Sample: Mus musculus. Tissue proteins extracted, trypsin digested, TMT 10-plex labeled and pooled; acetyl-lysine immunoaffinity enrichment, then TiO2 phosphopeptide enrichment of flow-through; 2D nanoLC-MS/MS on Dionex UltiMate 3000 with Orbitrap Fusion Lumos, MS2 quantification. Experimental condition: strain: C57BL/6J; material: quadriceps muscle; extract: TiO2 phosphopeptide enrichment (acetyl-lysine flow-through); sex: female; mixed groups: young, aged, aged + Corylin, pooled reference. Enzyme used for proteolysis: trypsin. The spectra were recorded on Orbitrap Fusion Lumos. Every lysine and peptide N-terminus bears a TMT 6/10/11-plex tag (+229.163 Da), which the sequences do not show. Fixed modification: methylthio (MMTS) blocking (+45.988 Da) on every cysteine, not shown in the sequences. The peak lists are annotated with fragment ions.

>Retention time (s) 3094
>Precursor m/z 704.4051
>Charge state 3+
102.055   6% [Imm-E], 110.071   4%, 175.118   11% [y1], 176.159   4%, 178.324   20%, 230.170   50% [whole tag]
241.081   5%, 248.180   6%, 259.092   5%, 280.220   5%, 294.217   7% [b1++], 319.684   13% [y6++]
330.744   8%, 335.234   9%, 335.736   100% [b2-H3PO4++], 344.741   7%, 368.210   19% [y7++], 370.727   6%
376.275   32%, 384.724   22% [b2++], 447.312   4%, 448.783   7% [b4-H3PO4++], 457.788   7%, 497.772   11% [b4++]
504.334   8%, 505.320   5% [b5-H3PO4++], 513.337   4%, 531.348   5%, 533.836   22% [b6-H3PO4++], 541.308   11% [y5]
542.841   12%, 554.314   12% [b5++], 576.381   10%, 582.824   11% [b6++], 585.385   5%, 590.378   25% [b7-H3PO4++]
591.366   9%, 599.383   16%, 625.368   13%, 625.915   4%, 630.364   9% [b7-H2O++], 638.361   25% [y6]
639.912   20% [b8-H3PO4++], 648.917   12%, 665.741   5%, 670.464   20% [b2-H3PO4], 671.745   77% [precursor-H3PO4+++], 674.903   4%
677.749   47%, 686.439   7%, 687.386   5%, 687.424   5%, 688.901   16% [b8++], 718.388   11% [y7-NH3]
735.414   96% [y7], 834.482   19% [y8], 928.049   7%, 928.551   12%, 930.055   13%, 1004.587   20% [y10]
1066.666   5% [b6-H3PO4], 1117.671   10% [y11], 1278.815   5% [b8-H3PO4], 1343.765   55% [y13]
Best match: KT[Phospho]PELGIVPPPPTAR
ID confidence: 99%
Formula: C88[13C]8H162N21[15N]2O27P
Share of listed intensity explained: 69%
Stretches of unproven order: P3-E4, P11-A14